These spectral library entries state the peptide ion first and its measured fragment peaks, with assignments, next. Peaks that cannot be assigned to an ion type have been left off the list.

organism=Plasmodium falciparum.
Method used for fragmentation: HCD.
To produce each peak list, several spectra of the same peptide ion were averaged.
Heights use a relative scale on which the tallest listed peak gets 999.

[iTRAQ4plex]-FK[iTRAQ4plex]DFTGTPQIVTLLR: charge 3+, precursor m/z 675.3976
145.109	121	intact tag
175.119	57	y1
226.118	255	int. PQ
282.691	104	b2 2+
339.202	124	int. PQI
340.204	788	b3 2+
388.231	44	int. K[iTRAQ4plex]D
401.287	71	y3
413.738	94	b4 2+
455.257	147	b5-H2O 2+
461.790	159	y8-NH3 2+
464.263	50	b5 2+
470.302	230	y8 2+
483.767	119	b6-H2O 2+
492.773	295	b6 2+
502.335	459	y4
534.291	592	b7-H2O 2+
543.296	176	b7 2+
564.375	71	b2
582.818	68	b8-H2O 2+
591.827	57	b8 2+
601.403	999	y5
636.346	66	int. K[iTRAQ4plex]DFT
646.847	104	b9-H2O 2+
655.853	156	b9 2+
669.393	121	precursor-H2O 3+
669.726	169	precursor-NH3 3+
679.401	389	b3
714.487	826	y6
825.521	143	y7-NH3
826.464	63	b4
842.545	319	y7
939.598	555	y8
984.540	85	b6
1067.575	92	b7-H2O
1085.585	48	b7
How sure: 0.99

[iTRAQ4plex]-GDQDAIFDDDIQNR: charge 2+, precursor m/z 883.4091
145.105	143	intact tag
158.089	77	y1-NH3
174.132	129	a1
175.115	271	y1
202.126	140	b1
242.145	38	int. IQ
243.104	35	int. QN
244.088	56	int. DQ
263.097	40	int. FD
272.130	134	y2-NH3
289.156	80	y2
317.152	669	b2
346.082	57	int. DDD
378.122	37	int. FDD
400.187	82	y3-NH3
417.214	176	y3
445.209	267	b3
493.149	115	int. FDDD
513.270	46	y4-NH3
530.297	610	y4
542.224	36	b4-H2O
543.207	41	b4-NH3
560.235	999	b4
603.276	61	a5
628.297	39	y5-NH3
631.272	581	b5
645.323	318	y5
716.360	56	a6
744.356	159	b6
760.349	252	y6
875.377	92	y7
1022.443	173	y8
1135.527	81	y9
1206.564	133	y10
1236.503	37	b10
1321.590	44	y11
How sure: 0.99

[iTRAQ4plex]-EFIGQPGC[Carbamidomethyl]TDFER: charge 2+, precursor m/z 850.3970
133.043	32	imm C(cam)
145.109	286	intact tag
158.093	30	y1-NH3
175.119	270	y1
217.083	32	int. TD
226.119	39	int. QP
233.165	33	int. FI-CO
246.157	220	a1
261.160	27	int. FI
274.152	457	b1
287.136	27	y2-NH3
304.162	33	y2
315.112	29	int. PGC[Carbamidomethyl]
393.226	85	a2
421.221	738	b2
451.231	499	y3
506.311	277	a3
531.187	112	int. PGC[Carbamidomethyl]TD
534.306	398	b3
566.258	69	y4
591.327	360	b4
667.305	59	y5
691.391	123	a5
719.386	378	b5
827.336	37	y6
841.393	38	precursor-H2O 2+
841.888	86	precursor-NH3 2+
884.359	83	y7
964.387	82	y8-NH3
981.411	999	y8
1092.444	48	y9-NH3
1109.471	60	y9
1149.465	52	y10-NH3
1166.492	498	y10
1279.579	158	y11
1426.645	140	y12
How sure: 0.99

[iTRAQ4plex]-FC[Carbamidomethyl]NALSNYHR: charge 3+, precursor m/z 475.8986
110.071	135	imm H
136.076	123	imm Y
145.108	278	intact tag
175.119	159	y1
292.178	84	b1
312.178	57	y2
538.259	120	a3
566.251	999	b3
572.256	59	y4-NH3
589.283	312	y4
609.293	130	a4
637.288	748	b4
658.311	176	y5-H2O
659.290	148	y5-NH3
676.316	951	y5
789.399	100	y6
How sure: 0.99